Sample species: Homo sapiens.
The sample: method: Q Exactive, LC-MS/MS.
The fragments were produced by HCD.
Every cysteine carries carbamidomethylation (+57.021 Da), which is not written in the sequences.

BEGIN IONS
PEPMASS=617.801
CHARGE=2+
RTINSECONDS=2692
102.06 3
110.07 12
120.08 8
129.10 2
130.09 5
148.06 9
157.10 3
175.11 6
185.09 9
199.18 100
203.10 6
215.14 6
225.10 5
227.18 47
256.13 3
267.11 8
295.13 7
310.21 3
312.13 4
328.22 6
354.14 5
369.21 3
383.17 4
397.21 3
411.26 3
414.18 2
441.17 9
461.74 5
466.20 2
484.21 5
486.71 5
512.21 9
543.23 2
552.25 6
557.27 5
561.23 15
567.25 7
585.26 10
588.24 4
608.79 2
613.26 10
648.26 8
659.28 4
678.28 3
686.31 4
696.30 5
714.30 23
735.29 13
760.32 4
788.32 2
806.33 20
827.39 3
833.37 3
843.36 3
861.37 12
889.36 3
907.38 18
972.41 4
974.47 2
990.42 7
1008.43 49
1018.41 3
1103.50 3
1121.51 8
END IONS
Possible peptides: {"ILTTASSHEFE": "99%"}
PTMs: none
Molecular formula: C54H83N13O20
Share of listed intensity explained: 74%
Cleavages seen: 9 of 10
Protein: UTP--glucose-1-phosphate uridylyltransferase (UGP2, Q16851)
Position in protein: 39-49
Protein's organism: Homo sapiens
Observed mass: 1233.587 Da
Order not shown by the fragments: H8-E9
Explained peaks: y1+ 148.06, y2+ 295.13, y4+ 561.23, y5+ 648.26, y6+ 735.29, y7+ 806.33, y8+ 907.38, y9+ 1008.43, y10+ 1121.51, b2+ 227.18, b3+ 328.22, y7-H2O+ 788.32, y8-H2O+ 889.36, y9-H2O+ 990.42, y10-H2O+ 1103.50, y10-H2O++ 552.25, b3-H2O+ 310.21, b4-H2O+ 411.26, b8-H2O++ 397.21, b9-H2O++ 461.74, a2+ 199.18, parent-H2O++ 608.79, internal TT-CO 175.11, internal TT-H2O 185.09, internal TT 203.10, internal LT 215.14, internal SH 225.10, internal HE 267.11, internal SSH 312.13, internal SHE 354.14, internal ASSH 383.17, internal HEF 414.18, internal SSHE 441.17, immonium E 102.06, immonium H 110.07, immonium F 120.08